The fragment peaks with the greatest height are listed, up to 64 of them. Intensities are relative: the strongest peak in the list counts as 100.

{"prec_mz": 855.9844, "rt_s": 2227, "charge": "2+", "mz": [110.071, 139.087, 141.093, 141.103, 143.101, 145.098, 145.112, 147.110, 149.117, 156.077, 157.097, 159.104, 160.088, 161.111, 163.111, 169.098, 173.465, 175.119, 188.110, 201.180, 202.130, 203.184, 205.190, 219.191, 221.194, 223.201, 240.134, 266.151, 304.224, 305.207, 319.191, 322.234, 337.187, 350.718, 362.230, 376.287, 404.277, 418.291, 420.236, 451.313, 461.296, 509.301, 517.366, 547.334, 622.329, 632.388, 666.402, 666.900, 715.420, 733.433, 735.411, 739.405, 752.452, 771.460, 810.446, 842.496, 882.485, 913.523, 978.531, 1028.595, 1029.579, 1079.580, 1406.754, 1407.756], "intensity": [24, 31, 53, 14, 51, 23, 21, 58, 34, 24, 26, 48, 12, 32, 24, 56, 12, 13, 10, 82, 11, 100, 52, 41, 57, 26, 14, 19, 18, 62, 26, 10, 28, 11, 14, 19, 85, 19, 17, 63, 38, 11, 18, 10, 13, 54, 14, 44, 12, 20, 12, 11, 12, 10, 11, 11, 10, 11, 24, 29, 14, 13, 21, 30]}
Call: [iTRAQ8plex]-VLDTPAAC[Carbamidomethyl]QK[iTRAQ8plex] 0.99
Elemental formula: C60[13C]14H127N19[15N]2O22S
Monoisotopic mass: 1709.9596 Da
Matched intensity: 18%
Bonds covered: 7 of 9
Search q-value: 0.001
Order not shown by the fragments: P5-A6, C8-Q9
Labelled peaks: a1 = 376.287, b1 = 404.277, y1 = 451.313, b2 = 517.366, b3 = 632.388, b4-H2O = 715.420, b4 = 733.433, y3 = 739.405, y4 = 810.446, y6 = 978.531, y7 = 1079.580

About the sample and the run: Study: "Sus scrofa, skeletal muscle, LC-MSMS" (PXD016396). Sample organism: Sus scrofa domesticus. Recorded for this sample: run type: fraction series; strain: Duroc x Landrace x Large White crossbred; material: longissimus dorsi skeletal muscle; multiplexed diets: control (1.31% lysine), lysine deficiency (0.83% lysine), lysine rescue, pooled reference; fraction: 12. Peptides were generated by digestion with trypsin. Acquired on Orbitrap Fusion with HCD.